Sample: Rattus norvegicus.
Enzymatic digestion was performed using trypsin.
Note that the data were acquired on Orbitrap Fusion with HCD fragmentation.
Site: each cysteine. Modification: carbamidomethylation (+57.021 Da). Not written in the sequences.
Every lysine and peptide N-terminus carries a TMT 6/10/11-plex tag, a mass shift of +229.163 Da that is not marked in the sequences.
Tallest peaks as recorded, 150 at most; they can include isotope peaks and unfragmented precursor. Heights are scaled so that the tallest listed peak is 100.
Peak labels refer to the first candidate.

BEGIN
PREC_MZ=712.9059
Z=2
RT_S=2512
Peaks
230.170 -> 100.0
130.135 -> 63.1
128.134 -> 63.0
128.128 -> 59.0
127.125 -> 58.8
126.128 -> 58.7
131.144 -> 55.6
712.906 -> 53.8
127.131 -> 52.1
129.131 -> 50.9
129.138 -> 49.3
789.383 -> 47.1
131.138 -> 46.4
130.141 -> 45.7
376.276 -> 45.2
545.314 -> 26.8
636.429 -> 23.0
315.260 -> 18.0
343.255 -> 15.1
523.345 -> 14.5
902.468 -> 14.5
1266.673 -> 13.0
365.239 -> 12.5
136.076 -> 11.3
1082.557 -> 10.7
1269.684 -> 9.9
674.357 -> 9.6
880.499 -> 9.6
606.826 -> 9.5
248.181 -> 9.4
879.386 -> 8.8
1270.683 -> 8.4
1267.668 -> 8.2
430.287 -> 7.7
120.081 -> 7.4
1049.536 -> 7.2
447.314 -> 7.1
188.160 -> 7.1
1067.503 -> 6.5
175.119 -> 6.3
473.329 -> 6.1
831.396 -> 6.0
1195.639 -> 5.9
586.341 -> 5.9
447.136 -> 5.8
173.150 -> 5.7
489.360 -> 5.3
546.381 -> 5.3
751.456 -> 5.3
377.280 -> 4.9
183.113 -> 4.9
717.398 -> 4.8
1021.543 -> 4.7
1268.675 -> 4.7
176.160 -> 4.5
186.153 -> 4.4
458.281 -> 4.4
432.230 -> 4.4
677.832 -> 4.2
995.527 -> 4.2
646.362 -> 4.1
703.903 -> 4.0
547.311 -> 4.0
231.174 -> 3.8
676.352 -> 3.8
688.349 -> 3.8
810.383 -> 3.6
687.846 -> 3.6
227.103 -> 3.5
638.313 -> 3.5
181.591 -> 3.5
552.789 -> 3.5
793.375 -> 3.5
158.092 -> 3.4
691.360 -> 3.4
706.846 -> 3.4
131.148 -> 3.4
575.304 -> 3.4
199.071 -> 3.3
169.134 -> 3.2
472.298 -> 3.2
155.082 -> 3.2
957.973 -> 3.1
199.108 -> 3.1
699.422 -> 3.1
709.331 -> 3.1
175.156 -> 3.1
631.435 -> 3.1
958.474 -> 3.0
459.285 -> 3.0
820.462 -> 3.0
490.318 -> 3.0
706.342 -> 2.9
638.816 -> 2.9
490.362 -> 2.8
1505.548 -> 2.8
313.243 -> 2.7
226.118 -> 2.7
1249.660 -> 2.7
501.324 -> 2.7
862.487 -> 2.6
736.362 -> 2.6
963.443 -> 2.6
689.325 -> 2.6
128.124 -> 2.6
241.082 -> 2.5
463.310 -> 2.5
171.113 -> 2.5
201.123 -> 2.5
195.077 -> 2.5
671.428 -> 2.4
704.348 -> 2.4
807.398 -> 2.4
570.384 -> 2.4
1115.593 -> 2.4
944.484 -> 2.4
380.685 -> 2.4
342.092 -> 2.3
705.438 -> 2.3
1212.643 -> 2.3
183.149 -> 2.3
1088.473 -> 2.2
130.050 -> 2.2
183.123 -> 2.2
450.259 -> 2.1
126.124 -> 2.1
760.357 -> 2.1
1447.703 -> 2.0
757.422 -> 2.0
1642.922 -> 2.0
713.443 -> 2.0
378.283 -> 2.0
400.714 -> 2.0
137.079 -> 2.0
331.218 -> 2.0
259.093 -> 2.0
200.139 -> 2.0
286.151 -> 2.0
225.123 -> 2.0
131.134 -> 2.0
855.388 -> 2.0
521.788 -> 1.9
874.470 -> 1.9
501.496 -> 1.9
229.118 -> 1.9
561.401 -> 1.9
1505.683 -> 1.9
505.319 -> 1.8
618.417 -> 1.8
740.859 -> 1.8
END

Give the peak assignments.
y1 +K at 376.276 | y2 +F at 523.345 | y3 +L at 636.429 | y4 +D at 751.456 | y5 +E at 880.499 | y6 +D at 995.527 | y7 +S at 1082.557 | b1 +L at 343.255 | b2 +S at 430.287 | b3 +D at 545.314 | b4 +E at 674.357 | b5 +D at 789.383 | b6 +L at 902.468 | b7 +F at 1049.536 | y3-H2O at 618.417 | y5-H2O at 862.487 | a1 at 315.260 | a4 at 646.362 | a6 at 874.470 | a7 at 1021.543 | precursor-H2O++ at 703.903 | precursor++ at 712.906 | int. SDED at 447.136 | F immonium at 120.081 | tag ion at 230.170 | tag reporter at 126.124 | tag reporter at 126.128 | tag reporter at 127.125 | tag reporter at 127.131 | tag reporter at 128.124 | tag reporter at 128.128 | tag reporter at 128.134 | tag reporter at 129.131 | tag reporter at 129.138 | tag reporter at 130.135 | tag reporter at 130.141 | tag reporter at 131.134 | tag reporter at 131.138 | tag reporter at 131.144 | tag reporter at 131.148 | tag ion iso1 at 231.174 | y1 iso1 at 377.280 | y1 iso2 at 378.283

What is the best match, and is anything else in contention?
LSDEDLFK (prob. 0.99)

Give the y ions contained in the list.
y1, y2, y3, y4, y5, y6 and y7.

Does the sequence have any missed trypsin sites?
Count: 0.